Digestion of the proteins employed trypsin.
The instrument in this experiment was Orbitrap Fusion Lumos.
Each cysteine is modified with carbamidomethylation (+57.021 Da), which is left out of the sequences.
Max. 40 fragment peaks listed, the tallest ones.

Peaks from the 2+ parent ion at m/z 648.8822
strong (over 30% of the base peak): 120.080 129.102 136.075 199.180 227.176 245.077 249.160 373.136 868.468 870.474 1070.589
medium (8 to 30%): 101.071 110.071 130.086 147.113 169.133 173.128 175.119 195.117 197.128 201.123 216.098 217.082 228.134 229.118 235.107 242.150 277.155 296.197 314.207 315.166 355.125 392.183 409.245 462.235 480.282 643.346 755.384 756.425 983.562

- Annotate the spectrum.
  199.180 a2
136.075 imm(Y)
1070.589 y9
249.160 LY-CO internal
129.102 y1-H2O
227.176 b2
870.474 y7
201.123 LS internal
147.113 y1
173.128 LS-CO internal
643.346 y5
277.155 LY internal
296.197 b3-H2O
480.282 y4
983.562 y8
228.134 IN internal
315.166 SIN internal
756.425 y6
314.207 b3
409.245 y3
462.235 NLYA internal
130.086 y1-NH3
235.107 YA internal

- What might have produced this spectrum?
  LLSINLYAYVK - 99%